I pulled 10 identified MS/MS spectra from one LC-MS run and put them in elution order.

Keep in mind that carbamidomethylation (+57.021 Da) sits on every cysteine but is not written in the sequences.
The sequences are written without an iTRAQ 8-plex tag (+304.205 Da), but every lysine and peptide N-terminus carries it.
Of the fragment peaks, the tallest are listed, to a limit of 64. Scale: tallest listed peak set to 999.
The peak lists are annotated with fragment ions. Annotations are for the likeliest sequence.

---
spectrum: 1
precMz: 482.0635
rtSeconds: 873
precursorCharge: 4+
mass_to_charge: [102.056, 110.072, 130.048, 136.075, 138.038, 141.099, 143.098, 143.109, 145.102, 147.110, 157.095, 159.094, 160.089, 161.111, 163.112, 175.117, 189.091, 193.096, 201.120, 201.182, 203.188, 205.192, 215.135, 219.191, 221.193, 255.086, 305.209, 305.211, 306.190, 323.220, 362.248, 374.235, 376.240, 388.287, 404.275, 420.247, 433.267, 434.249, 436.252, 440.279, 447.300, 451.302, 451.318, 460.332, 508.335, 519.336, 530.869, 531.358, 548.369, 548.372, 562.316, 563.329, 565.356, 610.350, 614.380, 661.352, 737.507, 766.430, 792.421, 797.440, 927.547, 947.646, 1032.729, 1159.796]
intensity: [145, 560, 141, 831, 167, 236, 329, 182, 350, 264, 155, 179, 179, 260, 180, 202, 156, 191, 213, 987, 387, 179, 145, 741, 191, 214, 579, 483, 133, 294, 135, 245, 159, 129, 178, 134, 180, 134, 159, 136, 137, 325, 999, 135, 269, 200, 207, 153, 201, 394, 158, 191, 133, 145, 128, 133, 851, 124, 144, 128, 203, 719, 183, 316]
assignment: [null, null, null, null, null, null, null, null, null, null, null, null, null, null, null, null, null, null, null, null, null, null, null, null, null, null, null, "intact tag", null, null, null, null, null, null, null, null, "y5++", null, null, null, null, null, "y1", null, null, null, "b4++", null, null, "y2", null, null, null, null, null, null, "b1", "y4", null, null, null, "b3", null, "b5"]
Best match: KPLIVMSPK 98%
Precursor mass error: -3.2 ppm
Bond coverage: 6 of 8
Observed mass: 1924.225 Da

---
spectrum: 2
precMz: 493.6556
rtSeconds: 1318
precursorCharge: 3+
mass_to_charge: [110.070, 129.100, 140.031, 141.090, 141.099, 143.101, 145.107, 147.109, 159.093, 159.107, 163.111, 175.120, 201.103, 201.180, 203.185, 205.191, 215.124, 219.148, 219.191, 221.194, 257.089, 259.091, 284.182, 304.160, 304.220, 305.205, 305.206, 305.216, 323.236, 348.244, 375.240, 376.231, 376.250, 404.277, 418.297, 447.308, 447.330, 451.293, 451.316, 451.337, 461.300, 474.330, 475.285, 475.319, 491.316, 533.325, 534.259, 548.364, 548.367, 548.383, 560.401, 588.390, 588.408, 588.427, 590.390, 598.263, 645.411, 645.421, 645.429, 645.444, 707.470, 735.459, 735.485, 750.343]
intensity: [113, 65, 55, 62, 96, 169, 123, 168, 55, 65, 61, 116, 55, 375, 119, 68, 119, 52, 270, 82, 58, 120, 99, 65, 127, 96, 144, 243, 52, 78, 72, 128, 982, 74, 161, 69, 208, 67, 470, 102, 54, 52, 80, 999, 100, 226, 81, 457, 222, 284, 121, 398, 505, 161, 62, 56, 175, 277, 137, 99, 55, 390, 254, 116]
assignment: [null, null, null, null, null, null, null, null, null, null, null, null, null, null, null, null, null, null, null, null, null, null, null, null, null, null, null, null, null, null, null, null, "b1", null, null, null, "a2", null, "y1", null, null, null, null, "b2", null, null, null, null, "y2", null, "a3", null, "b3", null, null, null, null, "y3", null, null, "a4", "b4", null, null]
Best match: AVLFVPPK 99%
Precursor mass error: -2.2 ppm
Bond coverage: 7 of 7
Observed mass: 1477.945 Da

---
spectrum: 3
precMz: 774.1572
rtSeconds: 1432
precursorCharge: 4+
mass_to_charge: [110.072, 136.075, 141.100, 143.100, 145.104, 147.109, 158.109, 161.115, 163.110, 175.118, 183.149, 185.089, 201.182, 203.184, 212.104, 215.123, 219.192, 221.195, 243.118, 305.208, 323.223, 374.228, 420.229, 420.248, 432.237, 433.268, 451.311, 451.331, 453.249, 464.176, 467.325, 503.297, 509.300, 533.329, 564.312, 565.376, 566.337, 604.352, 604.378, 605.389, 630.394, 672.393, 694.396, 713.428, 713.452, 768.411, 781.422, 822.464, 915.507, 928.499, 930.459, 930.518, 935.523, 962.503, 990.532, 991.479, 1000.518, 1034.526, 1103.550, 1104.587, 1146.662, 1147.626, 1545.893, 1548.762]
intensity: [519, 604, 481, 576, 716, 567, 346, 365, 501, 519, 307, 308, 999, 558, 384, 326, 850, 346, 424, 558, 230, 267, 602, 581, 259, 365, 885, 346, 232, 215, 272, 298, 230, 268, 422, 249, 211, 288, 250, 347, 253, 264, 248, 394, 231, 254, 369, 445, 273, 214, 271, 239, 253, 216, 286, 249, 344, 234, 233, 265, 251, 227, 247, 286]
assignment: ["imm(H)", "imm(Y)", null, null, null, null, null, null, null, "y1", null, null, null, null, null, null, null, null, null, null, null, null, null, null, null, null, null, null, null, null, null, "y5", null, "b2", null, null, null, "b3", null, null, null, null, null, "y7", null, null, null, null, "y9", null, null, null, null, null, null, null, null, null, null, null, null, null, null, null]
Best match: DIAYHEYTRPTSIQAQAMPIALSGR 90%
Precursor mass error: -0.7 ppm
Bond coverage: 6 of 24
Observed mass: 3092.600 Da

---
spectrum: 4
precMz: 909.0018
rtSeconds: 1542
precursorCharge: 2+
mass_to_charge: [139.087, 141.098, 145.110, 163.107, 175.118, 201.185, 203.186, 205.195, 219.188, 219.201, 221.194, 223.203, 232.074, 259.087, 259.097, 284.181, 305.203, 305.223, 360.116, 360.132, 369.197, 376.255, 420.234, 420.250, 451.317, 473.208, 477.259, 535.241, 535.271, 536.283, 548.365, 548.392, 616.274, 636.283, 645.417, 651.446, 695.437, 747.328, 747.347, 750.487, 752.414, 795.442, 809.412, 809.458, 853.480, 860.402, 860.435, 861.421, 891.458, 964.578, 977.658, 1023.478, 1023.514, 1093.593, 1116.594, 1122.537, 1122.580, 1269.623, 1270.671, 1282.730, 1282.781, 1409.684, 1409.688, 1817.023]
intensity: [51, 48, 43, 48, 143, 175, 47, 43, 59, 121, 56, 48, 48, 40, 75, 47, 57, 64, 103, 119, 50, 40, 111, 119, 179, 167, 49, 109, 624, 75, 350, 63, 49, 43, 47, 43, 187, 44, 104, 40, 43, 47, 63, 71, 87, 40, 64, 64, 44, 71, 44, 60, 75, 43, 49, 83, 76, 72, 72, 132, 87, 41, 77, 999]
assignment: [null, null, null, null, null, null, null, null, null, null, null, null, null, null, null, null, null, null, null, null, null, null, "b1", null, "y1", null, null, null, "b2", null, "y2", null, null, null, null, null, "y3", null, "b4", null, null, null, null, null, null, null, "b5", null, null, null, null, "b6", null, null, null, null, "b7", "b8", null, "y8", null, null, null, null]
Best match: DDPDLYVFPK 99%
Precursor mass error: +1.2 ppm
Bond coverage: 8 of 9
Observed mass: 1815.989 Da

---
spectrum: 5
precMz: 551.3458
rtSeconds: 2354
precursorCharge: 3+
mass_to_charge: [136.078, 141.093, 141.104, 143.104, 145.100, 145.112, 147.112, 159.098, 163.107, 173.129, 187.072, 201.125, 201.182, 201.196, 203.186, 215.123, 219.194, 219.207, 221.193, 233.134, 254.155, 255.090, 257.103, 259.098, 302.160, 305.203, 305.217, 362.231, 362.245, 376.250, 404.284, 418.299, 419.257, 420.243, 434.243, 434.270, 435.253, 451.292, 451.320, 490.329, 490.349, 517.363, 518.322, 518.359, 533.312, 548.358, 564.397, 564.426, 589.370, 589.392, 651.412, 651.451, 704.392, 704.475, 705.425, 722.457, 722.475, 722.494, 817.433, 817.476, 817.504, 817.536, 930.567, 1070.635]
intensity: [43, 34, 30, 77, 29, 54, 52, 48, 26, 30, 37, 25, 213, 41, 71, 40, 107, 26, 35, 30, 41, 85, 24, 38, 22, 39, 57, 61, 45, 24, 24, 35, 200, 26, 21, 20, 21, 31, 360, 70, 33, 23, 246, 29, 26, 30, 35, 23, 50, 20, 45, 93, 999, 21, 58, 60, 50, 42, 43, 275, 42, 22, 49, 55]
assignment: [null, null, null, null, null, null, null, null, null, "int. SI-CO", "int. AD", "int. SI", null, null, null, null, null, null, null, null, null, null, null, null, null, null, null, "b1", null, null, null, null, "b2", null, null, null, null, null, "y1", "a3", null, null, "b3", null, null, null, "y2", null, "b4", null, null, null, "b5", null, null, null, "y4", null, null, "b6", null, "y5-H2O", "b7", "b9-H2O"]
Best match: GGVADLIASIK 99%
Precursor mass error: +1.6 ppm
Bond coverage: 9 of 10
Observed mass: 1651.016 Da

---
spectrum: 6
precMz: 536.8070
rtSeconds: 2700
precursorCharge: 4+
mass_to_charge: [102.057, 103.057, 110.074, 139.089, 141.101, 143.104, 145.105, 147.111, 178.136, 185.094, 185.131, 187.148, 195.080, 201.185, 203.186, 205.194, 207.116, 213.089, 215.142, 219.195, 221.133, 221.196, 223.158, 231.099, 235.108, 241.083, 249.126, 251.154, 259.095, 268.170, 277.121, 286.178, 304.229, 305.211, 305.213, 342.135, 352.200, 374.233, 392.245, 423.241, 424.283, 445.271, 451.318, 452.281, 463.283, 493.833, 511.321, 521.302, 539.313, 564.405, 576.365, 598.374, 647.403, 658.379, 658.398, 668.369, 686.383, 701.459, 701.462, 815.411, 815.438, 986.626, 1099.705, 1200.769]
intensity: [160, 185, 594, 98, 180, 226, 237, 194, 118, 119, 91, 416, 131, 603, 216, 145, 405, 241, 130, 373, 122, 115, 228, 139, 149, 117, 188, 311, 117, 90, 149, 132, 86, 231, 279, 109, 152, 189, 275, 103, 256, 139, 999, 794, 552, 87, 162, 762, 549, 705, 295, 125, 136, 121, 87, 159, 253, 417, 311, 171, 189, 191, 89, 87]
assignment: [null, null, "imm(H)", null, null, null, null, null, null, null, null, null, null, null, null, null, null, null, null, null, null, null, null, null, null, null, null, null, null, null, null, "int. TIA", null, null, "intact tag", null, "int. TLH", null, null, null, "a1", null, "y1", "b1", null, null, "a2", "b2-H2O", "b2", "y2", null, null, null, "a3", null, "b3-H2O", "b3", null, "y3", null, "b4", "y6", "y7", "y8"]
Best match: FSFEETIATLHLK 90%
Precursor mass error: -7.0 ppm
Bond coverage: 10 of 12
Taxon: Arachis hypogaea
Observed mass: 2143.199 Da

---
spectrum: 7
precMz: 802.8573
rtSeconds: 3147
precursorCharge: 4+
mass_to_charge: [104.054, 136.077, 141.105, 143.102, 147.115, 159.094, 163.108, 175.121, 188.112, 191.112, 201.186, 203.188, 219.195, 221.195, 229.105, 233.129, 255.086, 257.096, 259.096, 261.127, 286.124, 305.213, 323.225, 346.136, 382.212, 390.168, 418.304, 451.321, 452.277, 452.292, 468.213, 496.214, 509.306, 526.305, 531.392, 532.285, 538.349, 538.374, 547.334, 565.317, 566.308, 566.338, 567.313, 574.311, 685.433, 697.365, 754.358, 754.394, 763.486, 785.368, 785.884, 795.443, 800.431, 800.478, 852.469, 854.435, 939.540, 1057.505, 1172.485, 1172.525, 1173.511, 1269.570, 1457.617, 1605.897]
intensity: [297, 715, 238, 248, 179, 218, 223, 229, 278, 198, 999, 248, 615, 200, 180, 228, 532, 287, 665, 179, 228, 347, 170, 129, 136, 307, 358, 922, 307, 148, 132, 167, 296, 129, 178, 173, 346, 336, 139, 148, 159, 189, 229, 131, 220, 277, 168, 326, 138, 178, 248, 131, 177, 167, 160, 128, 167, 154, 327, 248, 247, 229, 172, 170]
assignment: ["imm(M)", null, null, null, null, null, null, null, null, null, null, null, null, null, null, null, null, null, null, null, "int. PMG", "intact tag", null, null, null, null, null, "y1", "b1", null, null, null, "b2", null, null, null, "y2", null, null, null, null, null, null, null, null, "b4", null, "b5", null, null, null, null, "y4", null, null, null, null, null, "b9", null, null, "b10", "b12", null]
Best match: FGGMGMGDDPMGAMGAMGGMGGMDFSK 90%
Precursor mass error: +2.8 ppm
Bond coverage: 10 of 26
Observed mass: 3207.400 Da

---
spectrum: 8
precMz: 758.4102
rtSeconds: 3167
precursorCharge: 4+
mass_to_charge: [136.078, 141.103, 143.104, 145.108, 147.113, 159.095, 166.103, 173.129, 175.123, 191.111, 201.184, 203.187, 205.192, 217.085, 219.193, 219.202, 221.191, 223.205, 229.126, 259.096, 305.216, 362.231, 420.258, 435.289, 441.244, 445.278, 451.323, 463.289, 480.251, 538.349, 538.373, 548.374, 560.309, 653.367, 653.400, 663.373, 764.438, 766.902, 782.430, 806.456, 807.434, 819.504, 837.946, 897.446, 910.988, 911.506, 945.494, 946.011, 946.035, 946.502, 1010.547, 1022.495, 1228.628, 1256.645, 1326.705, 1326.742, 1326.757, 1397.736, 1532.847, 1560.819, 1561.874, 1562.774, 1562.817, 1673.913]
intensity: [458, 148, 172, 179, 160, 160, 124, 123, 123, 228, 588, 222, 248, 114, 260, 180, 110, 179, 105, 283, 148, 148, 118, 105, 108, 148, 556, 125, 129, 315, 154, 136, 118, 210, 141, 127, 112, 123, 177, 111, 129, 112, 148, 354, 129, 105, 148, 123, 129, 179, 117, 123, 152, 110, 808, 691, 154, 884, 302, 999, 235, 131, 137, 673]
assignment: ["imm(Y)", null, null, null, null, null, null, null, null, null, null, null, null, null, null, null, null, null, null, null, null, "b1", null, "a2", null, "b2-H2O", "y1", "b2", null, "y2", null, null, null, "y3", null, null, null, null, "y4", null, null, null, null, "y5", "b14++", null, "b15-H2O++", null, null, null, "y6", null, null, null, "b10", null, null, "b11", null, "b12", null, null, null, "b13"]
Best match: GTPMRPGPIDAYLFSLIDEDSK 99%
Precursor mass error: +4.1 ppm
Bond coverage: 13 of 21
Observed mass: 3029.612 Da

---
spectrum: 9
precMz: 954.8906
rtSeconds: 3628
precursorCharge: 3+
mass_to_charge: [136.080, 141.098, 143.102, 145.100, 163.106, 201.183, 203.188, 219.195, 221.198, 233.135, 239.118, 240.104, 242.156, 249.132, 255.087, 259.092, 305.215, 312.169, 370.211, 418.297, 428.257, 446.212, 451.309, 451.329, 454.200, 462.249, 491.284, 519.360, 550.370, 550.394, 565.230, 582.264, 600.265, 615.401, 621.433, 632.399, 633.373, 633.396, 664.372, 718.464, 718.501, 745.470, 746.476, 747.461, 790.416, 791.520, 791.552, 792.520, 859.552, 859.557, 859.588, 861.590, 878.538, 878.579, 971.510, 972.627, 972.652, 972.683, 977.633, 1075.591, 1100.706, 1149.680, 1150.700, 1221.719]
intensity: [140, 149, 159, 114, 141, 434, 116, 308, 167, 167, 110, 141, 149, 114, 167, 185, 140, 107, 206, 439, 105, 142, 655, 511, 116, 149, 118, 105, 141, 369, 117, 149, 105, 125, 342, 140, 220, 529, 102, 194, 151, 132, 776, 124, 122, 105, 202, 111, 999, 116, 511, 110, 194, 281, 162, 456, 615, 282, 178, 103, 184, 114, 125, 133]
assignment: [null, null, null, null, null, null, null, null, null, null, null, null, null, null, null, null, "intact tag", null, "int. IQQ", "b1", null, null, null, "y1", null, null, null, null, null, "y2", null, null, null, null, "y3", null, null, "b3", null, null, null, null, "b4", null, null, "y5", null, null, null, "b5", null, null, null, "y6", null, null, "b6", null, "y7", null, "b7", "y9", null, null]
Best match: LTNIIIQQLDDAAGDVSGLAVK 99%
Precursor mass error: +6.2 ppm
Bond coverage: 13 of 21
Observed mass: 2861.650 Da

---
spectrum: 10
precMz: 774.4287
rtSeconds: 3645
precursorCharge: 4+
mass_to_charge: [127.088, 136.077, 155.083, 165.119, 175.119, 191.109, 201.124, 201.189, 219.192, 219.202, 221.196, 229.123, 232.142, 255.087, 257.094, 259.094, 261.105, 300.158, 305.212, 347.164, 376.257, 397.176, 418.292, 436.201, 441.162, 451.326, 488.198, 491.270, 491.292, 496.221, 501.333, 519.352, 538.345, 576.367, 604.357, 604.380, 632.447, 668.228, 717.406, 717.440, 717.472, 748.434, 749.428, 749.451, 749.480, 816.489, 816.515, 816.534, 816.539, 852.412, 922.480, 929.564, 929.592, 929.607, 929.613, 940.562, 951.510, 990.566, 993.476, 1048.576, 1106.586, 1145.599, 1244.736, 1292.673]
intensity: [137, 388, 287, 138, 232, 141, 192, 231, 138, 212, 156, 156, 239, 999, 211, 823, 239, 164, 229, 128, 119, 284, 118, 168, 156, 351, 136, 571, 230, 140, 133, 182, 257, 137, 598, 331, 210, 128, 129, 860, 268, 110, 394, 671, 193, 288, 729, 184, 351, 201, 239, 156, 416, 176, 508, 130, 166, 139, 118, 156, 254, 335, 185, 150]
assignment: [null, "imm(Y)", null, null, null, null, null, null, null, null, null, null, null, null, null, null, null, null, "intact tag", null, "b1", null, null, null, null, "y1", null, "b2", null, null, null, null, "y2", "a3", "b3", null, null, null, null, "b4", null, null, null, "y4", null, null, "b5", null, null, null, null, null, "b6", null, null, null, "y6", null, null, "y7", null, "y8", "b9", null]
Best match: ADLLVLLSDVEGLYSGPPSDPNSK 99%
Precursor mass error: +5.2 ppm
Bond coverage: 13 of 23
Observed mass: 3093.686 Da

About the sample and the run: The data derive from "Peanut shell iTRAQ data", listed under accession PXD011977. The sample was obtained from Arachis hypogaea. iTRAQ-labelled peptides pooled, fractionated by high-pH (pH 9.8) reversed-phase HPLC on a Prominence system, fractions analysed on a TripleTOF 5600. Recorded for this sample: run type: fraction series; material: shell; extract: high-pH reversed-phase peptide fraction; itraq channels: mixed treatment conditions. The proteins underwent trypsin digestion. Run on TripleTOF 5600.